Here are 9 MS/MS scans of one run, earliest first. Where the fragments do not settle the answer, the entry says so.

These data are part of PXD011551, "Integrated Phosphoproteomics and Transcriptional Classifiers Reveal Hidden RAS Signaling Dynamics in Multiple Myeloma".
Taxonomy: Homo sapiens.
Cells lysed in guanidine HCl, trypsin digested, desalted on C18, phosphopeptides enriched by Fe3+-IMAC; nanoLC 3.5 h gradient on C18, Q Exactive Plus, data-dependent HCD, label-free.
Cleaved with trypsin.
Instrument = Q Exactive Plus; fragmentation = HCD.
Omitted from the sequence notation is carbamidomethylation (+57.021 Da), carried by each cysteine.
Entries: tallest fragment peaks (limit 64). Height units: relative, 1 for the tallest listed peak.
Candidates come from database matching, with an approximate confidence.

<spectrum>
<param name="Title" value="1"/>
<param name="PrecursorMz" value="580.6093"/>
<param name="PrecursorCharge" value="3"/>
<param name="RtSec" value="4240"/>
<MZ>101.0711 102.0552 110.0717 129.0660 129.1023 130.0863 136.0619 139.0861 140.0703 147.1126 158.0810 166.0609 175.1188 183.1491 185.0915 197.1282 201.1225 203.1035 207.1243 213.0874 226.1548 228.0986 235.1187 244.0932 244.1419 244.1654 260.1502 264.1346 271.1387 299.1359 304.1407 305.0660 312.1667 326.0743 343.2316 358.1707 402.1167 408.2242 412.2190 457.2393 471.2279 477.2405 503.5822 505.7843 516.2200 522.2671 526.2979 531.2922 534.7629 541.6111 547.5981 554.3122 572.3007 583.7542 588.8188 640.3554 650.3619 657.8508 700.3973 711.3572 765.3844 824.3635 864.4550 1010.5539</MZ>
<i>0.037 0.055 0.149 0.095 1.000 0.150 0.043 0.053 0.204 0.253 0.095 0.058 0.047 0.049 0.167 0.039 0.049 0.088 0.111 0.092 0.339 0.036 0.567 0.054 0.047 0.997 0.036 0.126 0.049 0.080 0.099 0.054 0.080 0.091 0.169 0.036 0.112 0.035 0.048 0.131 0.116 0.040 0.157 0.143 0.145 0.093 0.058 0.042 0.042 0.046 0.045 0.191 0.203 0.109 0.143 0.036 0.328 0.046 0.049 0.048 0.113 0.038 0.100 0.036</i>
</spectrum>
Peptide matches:
* ETPHS(ph)PPGGVKGGDVPK at M+1, probability 0.90
* ET(ph)PHSPPGGVKGGDVPK at M+1, probability 0.05
Matched intensity: 54% | Backbone bonds with an ion: 8 of 16 | Source protein: CapZ-interacting protein (RCSD1, Q6JBY9) | Residues: 347-363 | Precursor neutral mass: 1738.806 Da (M+1 peak) | Order not fixed by the main ion series: E1-T2, P3-S5, P7-V10, G12-D14
Assigned peaks for the first candidate:
102.0552 → a1
110.0717 → Imm-H
129.1023 → y1-H2O
130.0863 → y1-NH3
147.1126 → y1
203.1035 → a2
213.0874 → b2-H2O
226.1548 → y2-H2O
244.1654 → y2
343.2316 → y3
358.1707 → internal-KGGD
402.1167 → internal-PHS(ph)
408.2242 → internal-PPGGV
471.2279 → b10-H3PO4^2
503.5822 → y15^3
505.7843 → y11^2
554.3122 → y12^2
572.3007 → y6
588.8188 → y13-H3PO4^2
700.3973 → y7
1010.5539 → y11

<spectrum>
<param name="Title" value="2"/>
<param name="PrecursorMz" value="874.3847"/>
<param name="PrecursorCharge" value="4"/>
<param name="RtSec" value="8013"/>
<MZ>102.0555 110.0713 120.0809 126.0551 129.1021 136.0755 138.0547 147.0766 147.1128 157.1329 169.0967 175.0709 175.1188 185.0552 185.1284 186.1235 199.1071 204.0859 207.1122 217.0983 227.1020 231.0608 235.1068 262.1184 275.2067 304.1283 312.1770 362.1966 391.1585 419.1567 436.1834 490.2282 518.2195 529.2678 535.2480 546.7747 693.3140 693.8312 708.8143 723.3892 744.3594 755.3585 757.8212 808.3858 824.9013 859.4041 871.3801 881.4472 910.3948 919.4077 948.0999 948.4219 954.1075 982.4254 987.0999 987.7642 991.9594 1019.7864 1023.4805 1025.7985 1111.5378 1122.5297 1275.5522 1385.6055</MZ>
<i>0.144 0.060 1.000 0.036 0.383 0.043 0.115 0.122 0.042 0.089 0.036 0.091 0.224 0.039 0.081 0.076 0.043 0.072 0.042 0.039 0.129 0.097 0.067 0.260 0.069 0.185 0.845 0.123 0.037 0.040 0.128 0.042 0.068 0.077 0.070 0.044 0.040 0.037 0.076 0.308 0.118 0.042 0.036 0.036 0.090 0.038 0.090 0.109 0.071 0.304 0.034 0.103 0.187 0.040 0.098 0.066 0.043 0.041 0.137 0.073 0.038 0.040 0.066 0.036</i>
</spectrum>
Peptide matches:
* SSFNVSDVARPEAAGS(ph)PPEEGGCTEGTPAKDHR at M+2, probability 0.85
Matched intensity: 64% | Backbone bonds with an ion: 11 of 32 | Source protein: Rho GTPase-activating protein 45 (ARHGAP45, Q92619) | Residues: 577-609 | Precursor neutral mass: 3493.510 Da (M+2 peak) | Order not fixed by the main ion series: F3-N4, S6-S16, P17-E19, G21-C23, T24-E25, G26-T27, P28-D31
Assigned peaks:
102.0555 → Imm-E
110.0713 → Imm-H
120.0809 → Imm-F
147.0766 → a2
169.0967 → internal-PA
175.0709 → b2
175.1188 → y1
199.1071 → internal-TP
207.1122 → internal-SF-CO
217.0983 → internal-SF-H2O
227.1020 → internal-PE
235.1068 → internal-SF
262.1184 → internal-FN
304.1283 → b3-H2O
312.1770 → y2
362.1966 → y6^2
419.1567 → b4-NH3
436.1834 → b4
518.2195 → b5-NH3
535.2480 → b5
693.3140 → y13^2
723.3892 → y6
757.8212 → y14^2
881.4472 → y8
910.3948 → y17-H2O^2
919.4077 → y17^2
982.4254 → y19-H3PO4^2
1019.7864 → y29^3
1111.5378 → y10
1385.6055 → y13

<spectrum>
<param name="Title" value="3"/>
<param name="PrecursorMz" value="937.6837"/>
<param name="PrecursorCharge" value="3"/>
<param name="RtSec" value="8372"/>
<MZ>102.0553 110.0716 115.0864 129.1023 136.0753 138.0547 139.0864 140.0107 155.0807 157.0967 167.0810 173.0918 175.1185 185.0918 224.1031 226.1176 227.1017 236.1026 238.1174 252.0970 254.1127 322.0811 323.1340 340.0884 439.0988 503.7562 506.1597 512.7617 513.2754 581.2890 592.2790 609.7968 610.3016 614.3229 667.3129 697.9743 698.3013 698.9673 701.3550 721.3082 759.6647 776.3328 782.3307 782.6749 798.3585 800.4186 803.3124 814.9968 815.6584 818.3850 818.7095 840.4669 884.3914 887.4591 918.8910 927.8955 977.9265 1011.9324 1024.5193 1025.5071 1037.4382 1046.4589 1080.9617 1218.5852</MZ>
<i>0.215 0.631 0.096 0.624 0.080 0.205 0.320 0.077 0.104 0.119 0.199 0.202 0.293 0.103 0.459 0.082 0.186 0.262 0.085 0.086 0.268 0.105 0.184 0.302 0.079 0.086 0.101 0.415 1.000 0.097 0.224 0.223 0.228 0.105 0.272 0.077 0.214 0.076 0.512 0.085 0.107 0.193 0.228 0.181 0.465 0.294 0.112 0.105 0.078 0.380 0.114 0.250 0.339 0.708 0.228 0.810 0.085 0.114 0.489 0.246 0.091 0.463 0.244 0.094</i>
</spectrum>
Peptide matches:
* ATS(ph)PS(ph)SS(ph)VSGDFDDGHHSVSTPGPSR, probability 0.25
* ATS(ph)PSS(ph)S(ph)VSGDFDDGHHSVSTPGPSR, probability 0.20
* ATS(ph)PS(ph)S(ph)SVSGDFDDGHHSVSTPGPSR, probability 0.15
* ATS(ph)PS(ph)SSVS(ph)GDFDDGHHSVSTPGPSR, probability 0.10
Precursor neutral mass: 2810.029 Da
Assigned peaks for the first candidate:
110.0716 → Imm-H
155.0807 → b2-H2O
157.0967 → internal-PS-CO
167.0810 → internal-PS-H2O
173.0918 → b2
175.1185 → y1
185.0918 → internal-PS
322.0811 → b3-H2O
340.0884 → b3
503.7562 → y10-H2O^2
506.1597 → b5-H3PO4
512.7617 → y10^2
513.2754 → y5
581.2890 → y11^2
609.7968 → y12^2
610.3016 → y12^2 iso1
614.3229 → y6
667.3129 → y13^2
701.3550 → y7
798.3585 → y15^2
800.4186 → y8
884.3914 → y17^2
887.4591 → y9
918.8910 → y18-H2O^2
927.8955 → y18^2
1011.9324 → y20-H3PO4^2
1024.5193 → y10
1218.5852 → y12

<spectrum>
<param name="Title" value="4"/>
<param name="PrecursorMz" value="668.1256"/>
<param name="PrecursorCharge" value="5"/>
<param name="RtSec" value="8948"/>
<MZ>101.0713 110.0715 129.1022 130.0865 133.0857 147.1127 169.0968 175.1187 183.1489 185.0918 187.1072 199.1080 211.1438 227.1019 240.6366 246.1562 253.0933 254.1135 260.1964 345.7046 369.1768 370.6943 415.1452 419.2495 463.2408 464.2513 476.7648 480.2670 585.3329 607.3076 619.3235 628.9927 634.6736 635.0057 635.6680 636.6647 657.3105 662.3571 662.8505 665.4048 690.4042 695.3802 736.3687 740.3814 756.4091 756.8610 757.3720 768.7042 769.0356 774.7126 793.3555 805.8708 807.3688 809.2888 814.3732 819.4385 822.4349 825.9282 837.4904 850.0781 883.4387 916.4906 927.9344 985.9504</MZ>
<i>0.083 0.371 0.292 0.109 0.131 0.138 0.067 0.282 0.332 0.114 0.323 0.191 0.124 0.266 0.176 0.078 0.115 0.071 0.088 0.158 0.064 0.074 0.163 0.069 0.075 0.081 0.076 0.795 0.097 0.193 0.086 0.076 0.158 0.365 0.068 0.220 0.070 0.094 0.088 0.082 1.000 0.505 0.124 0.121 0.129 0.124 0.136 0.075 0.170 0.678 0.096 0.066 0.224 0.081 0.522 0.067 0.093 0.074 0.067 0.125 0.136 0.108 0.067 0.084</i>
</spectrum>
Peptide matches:
* RQLS(ph)IDTRPFRPASEGNPSDDPEPLPAHR at M+1, probability 0.85
Matched intensity: 39% | Backbone bonds with an ion: 7 of 28 | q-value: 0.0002 | Source protein: E3 ubiquitin-protein ligase UBR5 (UBR5, O95071) | Residues: 2366-2394 | Precursor neutral mass: 3335.592 Da (M+1 peak) | Order not fixed by the main ion series: R1-D6, T7-D20, P24-L25, P26-H28
Assigned peaks:
101.0713 → Imm-Q
110.0715 → Imm-H
175.1187 → y1
240.6366 → y4^2
345.7046 → y6^2
415.1452 → internal-PSDD
463.2408 → y4-NH3
476.7648 → b8-H3PO4^2
480.2670 → y4
657.3105 → y12-NH3^2
690.4042 → y6
695.3802 → b6-H3PO4
769.0356 → b20^3
793.3555 → b6
807.3688 → b21^3
819.4385 → y7
916.4906 → y8

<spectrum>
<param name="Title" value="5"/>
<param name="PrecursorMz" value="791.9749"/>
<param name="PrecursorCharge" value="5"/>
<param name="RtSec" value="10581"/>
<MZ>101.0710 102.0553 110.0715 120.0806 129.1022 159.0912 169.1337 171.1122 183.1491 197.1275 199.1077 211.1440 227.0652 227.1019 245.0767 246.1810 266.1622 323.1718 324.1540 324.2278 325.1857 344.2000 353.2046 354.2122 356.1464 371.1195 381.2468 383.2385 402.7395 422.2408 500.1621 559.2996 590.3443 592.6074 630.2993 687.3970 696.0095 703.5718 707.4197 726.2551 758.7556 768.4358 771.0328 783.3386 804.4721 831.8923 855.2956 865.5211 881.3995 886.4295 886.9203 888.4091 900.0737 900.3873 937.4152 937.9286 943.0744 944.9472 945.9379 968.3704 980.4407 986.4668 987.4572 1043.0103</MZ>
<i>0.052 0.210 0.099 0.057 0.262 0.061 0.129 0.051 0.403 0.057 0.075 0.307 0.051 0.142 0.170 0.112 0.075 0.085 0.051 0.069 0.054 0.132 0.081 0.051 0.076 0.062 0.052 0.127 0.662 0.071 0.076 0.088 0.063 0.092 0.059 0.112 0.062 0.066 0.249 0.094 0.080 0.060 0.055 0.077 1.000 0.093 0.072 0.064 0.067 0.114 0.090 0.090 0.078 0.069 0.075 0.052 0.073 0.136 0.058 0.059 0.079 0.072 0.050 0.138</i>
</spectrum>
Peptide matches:
* LPLGGWAEDGQSASRHPEPVPEEGS(ph)EDELPPQVHKV at M+2, probability 0.90
Matched intensity: 70% | Backbone bonds with an ion: 11 of 35 | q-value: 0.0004 | Source protein: Autophagy-related protein 9A (ATG9A, Q7Z3C6) | Residues: 804-839 | Precursor neutral mass: 3954.838 Da (M+2 peak) | Order not fixed by the main ion series: L1-P2, G5-H16, P17-E18, P19-V20, P21-E22, E23-L29, P31-V33, K35-V36
Assigned peaks:
101.0710 → Imm-Q
102.0553 → Imm-E
110.0715 → Imm-H
159.0912 → Imm-W
169.1337 → internal-PV-CO
171.1122 → internal-LG
183.1491 → a2
197.1275 → internal-PV
199.1077 → internal-PE-CO
211.1440 → b2
227.0652 → internal-ED-H2O
227.1019 → internal-PE
245.0767 → internal-ED
246.1810 → y2
266.1622 → internal-HK
323.1718 → internal-PPQ
324.1540 → internal-PEP
324.2278 → b3
325.1857 → internal-PQV
354.2122 → y6^2
356.1464 → internal-PEE
381.2468 → b4
383.2385 → y3
402.7395 → y7^2
422.2408 → internal-PPQV
559.2996 → internal-PPQVH
630.2993 → b18^3
687.3970 → internal-PPQVHK
707.4197 → y6
771.0328 → b22^3
804.4721 → y7
831.8923 → b16^2
886.4295 → y16-H3PO4^2
944.9472 → b18^2
1043.0103 → b20^2

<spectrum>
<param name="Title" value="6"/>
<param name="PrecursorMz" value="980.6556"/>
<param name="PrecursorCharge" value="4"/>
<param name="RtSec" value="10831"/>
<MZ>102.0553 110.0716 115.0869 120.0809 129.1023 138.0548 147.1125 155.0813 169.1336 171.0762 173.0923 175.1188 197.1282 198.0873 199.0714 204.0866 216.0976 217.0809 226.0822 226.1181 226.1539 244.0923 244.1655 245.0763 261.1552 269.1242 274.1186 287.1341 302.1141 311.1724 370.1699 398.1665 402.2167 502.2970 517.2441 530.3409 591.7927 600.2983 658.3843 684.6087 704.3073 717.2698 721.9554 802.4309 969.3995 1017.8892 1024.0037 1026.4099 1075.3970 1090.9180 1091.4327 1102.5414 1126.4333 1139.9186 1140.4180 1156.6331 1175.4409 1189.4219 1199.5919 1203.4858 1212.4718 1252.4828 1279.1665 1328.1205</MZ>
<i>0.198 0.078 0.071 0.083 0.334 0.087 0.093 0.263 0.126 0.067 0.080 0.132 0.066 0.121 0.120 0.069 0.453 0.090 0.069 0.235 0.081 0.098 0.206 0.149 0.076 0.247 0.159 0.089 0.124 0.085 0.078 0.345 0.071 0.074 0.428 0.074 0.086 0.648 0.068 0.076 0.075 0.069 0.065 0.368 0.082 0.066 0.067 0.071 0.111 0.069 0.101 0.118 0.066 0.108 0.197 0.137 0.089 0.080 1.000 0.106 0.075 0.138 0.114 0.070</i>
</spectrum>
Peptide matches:
* KLCDPFGSCDARFS(ph)DS(ph)EDEAATVPGNEPTTASTPK at M+2, probability 0.40
* KLCDPFGS(ph)CDARFS(ph)DSEDEAATVPGNEPTTASTPK at M+2, probability 0.30
* KLCDPFGS(ph)CDARFSDS(ph)EDEAATVPGNEPTTASTPK at M+2, probability 0.20
Source protein: RNA exonuclease 1 homolog (REXO1, Q8N1G1) | Residues: 274-308 | Precursor neutral mass: 3918.593 Da (M+2 peak)
Assigned peaks for the first candidate:
102.0553 → Imm-E
120.0809 → Imm-F
129.1023 → y1-H2O
147.1125 → y1
226.1539 → y2-H2O
244.1655 → y2
269.1242 → internal-PGN
398.1665 → internal-PGNE
402.2167 → b3
517.2441 → b4
600.2983 → y12^2
704.3073 → b12^2
802.4309 → y8
1017.8892 → b17-H3PO4^2
1075.3970 → b18-H3PO4^2
1102.5414 → y11
1139.9186 → b19-H3PO4^2
1140.4180 → b19-H3PO4^2 iso1
1175.4409 → b20-H3PO4^2
1199.5919 → y12

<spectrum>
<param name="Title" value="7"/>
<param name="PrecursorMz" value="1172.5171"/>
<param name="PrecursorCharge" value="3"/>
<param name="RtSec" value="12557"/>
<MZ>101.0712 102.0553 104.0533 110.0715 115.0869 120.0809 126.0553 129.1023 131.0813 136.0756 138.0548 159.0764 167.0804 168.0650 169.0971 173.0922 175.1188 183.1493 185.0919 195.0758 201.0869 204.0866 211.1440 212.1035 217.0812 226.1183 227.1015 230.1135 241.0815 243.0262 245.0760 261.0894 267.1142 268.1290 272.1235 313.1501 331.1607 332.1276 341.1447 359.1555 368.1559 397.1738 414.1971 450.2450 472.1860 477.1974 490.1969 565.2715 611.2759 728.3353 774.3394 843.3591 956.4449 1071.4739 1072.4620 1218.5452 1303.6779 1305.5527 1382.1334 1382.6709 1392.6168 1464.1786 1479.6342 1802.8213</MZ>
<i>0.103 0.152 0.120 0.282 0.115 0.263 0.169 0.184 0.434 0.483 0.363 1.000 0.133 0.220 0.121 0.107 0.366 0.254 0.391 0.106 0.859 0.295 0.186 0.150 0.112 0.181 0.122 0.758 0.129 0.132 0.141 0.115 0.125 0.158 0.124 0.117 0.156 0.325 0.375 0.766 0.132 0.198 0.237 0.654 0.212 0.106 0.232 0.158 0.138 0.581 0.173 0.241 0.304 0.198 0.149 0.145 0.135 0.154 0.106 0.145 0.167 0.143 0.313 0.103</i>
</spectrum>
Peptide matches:
* SAAEMYGSVTEHPS(ph)PSPLLSSSFDLDYDFQR at M+2, probability 0.40
* SAAEMYGSVTEHPSPS(ph)PLLSSSFDLDYDFQR at M+2, probability 0.35
* SAAEMYGS(ph)VTEHPSPSPLLSSSFDLDYDFQR at M+2, probability 0.15
* SAAEMYGSVT(ph)EHPSPSPLLSSSFDLDYDFQR at M+2, probability 0.05
Source protein: Heterogeneous nuclear ribonucleoproteins C1/C2 (HNRNPC, P07910) | Residues: 100-130 | Precursor neutral mass: 3514.529 Da (M+2 peak)
Assigned peaks for the first candidate:
101.0712 → Imm-Q
102.0553 → Imm-E
104.0533 → Imm-M
110.0715 → Imm-H
120.0809 → Imm-F
131.0813 → a2
136.0756 → Imm-Y
159.0764 → b2
167.0804 → internal-PS-H2O
173.0922 → internal-AE-CO
175.1188 → y1
183.1493 → internal-PL-CO
185.0919 → internal-PS
201.0869 → internal-AE
211.1440 → internal-PL
212.1035 → b3-H2O
230.1135 → b3
261.0894 → internal-EM
272.1235 → internal-AAE
331.1607 → a4
332.1276 → internal-AEM
341.1447 → b4-H2O
359.1555 → b4
368.1559 → internal-TEH
450.2450 → y3
472.1860 → b5-H2O
490.1969 → b5
565.2715 → y4
728.3353 → y5
843.3591 → y6
956.4449 → y7
1071.4739 → y8
1218.5452 → y9
1392.6168 → y11
1479.6342 → y12

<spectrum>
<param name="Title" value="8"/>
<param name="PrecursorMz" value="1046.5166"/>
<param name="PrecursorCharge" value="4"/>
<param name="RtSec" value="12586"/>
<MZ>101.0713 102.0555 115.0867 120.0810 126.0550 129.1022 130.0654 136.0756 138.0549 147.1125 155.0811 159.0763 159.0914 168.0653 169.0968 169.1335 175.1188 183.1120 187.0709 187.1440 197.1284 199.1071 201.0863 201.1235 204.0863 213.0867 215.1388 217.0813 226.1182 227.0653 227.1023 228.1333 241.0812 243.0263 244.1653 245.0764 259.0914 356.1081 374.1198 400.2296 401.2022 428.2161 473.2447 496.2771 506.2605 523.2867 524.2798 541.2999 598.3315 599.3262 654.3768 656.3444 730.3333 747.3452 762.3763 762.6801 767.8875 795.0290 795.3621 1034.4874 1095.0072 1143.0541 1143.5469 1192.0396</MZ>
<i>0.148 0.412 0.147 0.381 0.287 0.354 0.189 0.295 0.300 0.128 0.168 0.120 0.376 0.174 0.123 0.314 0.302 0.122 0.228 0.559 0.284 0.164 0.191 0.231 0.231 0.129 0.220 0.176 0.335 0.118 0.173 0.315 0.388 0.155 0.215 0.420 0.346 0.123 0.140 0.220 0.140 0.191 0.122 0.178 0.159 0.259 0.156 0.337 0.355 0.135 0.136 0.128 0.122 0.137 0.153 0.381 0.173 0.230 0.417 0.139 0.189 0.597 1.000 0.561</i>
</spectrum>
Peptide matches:
* EALNIIGDISTSTVSTPVPPPVDDTWLQSASSHS(ph)PTPQR at M+2, probability 0.15
* EALNIIGDISTSTVSTPVPPPVDDTWLQS(ph)ASSHSPTPQR at M+2, probability 0.10
* EALNIIGDISTSTVSTPVPPPVDDT(ph)WLQSASSHSPTPQR at M+2, probability 0.05
* EALNIIGDISTSTVSTPVPPPVDDTWLQSAS(ph)SHSPTPQR at M+2, probability 0.05
Precursor neutral mass: 4182.037 Da (M+2 peak)
Assigned peaks for the first candidate:
101.0713 → Imm-Q
102.0555 → a1
159.0914 → Imm-W
175.1188 → y1
201.0863 → b2
400.2296 → y3
428.2161 → b4
506.2605 → internal-PPPVD
523.2867 → b5-H2O
524.2798 → b5-NH3
541.2999 → b5
598.3315 → y5
654.3768 → b6
730.3333 → y19^3
762.6801 → y20^3
795.0290 → y21^3
795.3621 → y21^3 iso1
1143.0541 → y21-H3PO4^2
1143.5469 → y21-H3PO4^2 iso1
1192.0396 → y21^2

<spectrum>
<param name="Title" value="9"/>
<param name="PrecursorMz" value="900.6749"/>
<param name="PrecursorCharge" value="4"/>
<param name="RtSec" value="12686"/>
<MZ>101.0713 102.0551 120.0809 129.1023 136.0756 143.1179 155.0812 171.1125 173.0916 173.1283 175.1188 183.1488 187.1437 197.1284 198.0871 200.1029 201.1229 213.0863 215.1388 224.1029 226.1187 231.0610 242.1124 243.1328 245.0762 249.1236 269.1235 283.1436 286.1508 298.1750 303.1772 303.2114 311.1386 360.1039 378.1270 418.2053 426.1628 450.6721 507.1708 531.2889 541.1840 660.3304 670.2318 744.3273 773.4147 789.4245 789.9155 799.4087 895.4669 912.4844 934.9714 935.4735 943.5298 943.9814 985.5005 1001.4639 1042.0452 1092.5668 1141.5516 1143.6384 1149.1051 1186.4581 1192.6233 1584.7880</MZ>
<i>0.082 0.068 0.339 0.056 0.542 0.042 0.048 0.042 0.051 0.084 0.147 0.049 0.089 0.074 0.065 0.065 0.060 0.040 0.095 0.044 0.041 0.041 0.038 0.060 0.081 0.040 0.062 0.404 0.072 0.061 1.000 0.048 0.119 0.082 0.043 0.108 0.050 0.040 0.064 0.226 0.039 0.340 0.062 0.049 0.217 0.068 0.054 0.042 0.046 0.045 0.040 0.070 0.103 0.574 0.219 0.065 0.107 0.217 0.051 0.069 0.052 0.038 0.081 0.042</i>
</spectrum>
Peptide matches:
* YFDDEFTAQSITIT(ph)PPDRYDSLGLLELDQR at M+1, probability 0.99
Matched intensity: 90% | Backbone bonds with an ion: 16 of 29 | Source protein: RAC-beta serine/threonine-protein kinase (AKT2, P31751) | Residues: 438-467 | Precursor neutral mass: 3598.670 Da (M+1 peak) | Order not fixed by the main ion series: Y1-F2, F6-I11, T12-T14, P16-D17, R18-D20, S21-L22, G23-L24
Assigned peaks:
101.0713 → Imm-Q
102.0551 → Imm-E
120.0809 → Imm-F
136.0756 → Imm-Y
143.1179 → internal-LG-CO
155.0812 → internal-TA-H2O
171.1125 → internal-LG
173.0916 → internal-TA
173.1283 → internal-SI-CO
175.1188 → y1
187.1437 → internal-IT-CO
197.1284 → internal-IT-H2O
200.1029 → internal-AQ
201.1229 → internal-SI
213.0863 → internal-PD
215.1388 → internal-IT
231.0610 → internal-DD
243.1328 → internal-LE
245.0762 → internal-DE
249.1236 → internal-FT
283.1436 → a2
286.1508 → y2-NH3
303.1772 → y2
311.1386 → b2
360.1039 → internal-DDE
378.1270 → internal-FDD
418.2053 → y3
426.1628 → b3
507.1708 → internal-FDDE
531.2889 → y4
541.1840 → b4
660.3304 → y5
670.2318 → b5
744.3273 → internal-PPDRYD
773.4147 → y6
789.4245 → y13^2
895.4669 → y15^2
934.9714 → y16-H2O^2
935.4735 → y16-NH3^2
943.5298 → y8
943.9814 → y16^2
985.5005 → y17-H3PO4^2
1042.0452 → y18-H3PO4^2
1092.5668 → y19-H3PO4^2
1141.5516 → y19^2
1143.6384 → y10
1149.1051 → y20-H3PO4^2
1186.4581 → b10-H2O
1192.6233 → y21-H3PO4^2